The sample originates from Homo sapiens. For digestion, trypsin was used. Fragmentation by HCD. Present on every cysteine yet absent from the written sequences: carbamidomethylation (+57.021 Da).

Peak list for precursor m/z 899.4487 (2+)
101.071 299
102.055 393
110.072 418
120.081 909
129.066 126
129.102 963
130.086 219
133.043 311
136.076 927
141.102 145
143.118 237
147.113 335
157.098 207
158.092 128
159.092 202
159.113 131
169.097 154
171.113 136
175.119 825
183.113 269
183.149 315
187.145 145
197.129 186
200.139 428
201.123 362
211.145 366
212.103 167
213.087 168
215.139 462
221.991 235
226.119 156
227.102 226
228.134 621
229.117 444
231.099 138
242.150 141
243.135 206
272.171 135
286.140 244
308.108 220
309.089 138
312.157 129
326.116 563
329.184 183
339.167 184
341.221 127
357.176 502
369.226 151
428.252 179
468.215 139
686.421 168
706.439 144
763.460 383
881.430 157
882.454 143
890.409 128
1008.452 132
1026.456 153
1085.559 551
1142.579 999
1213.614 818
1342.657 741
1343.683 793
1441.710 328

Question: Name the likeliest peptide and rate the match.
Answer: AGVEVEAGWPCSGPLLR - 0.99

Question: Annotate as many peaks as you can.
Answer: y1 +R at 175.119, y9 at 1085.559, y10 +G at 1142.579, y11 +A at 1213.614, y12 +E at 1342.657, b2 +AG at 129.066, b3 +V at 228.134, b4 +E at 357.176, y1-NH3 at 158.092, y8-NH3 at 882.454, b4-H2O at 339.167, a2 at 101.071, a3 at 200.139, a4 at 329.184, int(GVE) at 286.140, immonium E at 102.055, immonium C(cam) at 133.043, immonium W at 159.092